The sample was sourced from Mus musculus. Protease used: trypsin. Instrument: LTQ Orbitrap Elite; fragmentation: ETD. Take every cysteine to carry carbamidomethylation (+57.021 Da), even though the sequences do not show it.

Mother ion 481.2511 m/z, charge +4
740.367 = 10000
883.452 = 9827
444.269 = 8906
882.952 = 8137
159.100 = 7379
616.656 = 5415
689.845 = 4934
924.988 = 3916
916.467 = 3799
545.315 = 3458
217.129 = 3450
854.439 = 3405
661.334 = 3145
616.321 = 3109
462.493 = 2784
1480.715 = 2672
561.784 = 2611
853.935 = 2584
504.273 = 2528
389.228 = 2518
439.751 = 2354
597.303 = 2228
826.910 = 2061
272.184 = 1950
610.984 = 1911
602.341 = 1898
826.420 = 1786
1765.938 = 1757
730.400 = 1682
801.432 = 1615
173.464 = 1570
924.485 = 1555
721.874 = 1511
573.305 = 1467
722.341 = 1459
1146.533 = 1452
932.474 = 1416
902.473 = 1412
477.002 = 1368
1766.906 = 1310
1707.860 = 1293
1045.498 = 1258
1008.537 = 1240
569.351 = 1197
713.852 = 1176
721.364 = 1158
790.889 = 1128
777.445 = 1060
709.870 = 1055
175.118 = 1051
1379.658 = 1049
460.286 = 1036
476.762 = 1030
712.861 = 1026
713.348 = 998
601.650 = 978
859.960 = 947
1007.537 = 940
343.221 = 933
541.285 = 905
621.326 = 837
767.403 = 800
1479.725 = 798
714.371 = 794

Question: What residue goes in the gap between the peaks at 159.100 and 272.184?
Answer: The spacing comes out at 113.084. That corresponds to leucine or isoleucine (L/I), residue mass 113.084.

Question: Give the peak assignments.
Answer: y1+ +R at 175.12; y4+ +TAL at 460.29; y9+ at 932.47; z1+ +R at 159.10; z2+ +L at 272.18; z3+ +A at 343.22; z4+ +T at 444.27; z5+ +T at 545.32; z6+ +G at 602.34; z7+ +Q at 730.40; z8+ +A at 801.43; z9+ +D at 916.47; z10+ +E at 1045.50; z16++ at 853.94; c2+ +AQ at 217.13; c5+ +RPV at 569.35; c7+ +AH at 777.45; c7++ at 389.23; c8++ +T at 439.75; c9+ +E at 1007.54; c9++ at 504.27; c10++ +D at 561.78; c11++ +A at 597.30; c12++ +Q at 661.33; c13++ +G at 689.85; c14+ +T at 1479.73; c14++ at 740.37; c15++ +T at 790.89; c16++ +A at 826.42; c17++ +L at 882.95; z16++ isotope at 854.44; c17++ isotope at 883.45

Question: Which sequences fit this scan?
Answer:
- AQRPVAHTEDAQGTTALR, probability 99%

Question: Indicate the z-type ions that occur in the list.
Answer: z1, z2, z3, z4, z5, z6, z7, z8, z9, z10 and z16.

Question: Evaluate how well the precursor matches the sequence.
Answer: The error is -0.7 ppm relative to the theoretical m/z of 481.2514.

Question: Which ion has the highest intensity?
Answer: m/z 740.367, ion c14++, the first 14 residues (AQRPVAHTEDAQGT), charge 2+.